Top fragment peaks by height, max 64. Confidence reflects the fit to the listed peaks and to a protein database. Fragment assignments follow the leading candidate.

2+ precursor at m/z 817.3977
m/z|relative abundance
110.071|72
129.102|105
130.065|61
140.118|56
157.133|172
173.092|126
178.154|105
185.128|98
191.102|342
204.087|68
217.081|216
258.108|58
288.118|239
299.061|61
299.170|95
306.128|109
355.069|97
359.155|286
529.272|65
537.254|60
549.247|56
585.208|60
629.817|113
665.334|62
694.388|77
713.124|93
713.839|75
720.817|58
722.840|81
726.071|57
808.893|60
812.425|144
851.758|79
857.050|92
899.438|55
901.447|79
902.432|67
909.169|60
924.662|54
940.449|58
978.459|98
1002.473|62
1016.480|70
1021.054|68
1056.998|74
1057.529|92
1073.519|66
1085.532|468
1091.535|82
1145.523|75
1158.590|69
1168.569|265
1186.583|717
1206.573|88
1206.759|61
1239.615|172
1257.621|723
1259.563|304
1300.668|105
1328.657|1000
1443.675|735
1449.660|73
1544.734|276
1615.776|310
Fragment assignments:
191.102  y2
306.128  y3
549.247  y6
978.459  y9
1091.535  y10
1206.573  y11
1449.660  y13
185.128  b2
299.170  b3
812.425  b7
1085.532  b9
1186.583  b10
1257.621  b11
1328.657  b12
1443.675  b13
1544.734  b14
173.092  y2-H2O
288.118  y3-H2O
359.155  y4-H2O
1168.569  b10-H2O
1239.615  b11-H2O
713.839  b13-NH3^2+
157.133  a2
1158.590  a10
1300.668  a12
217.081  int(DT)
258.108  int(AAD)
Candidate: ALNEDLRSWTAADTA
Estimated confidence: 99%
Chemical formula: C69H108N20O26
Error: +4.0 ppm
Matched intensity: 69%
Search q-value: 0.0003
Order not shown by the fragments: A1-L2, S8-W9

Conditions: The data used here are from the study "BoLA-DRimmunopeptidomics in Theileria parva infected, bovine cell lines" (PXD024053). The sample analysed here came from Bos taurus. Digestion enzyme: none used.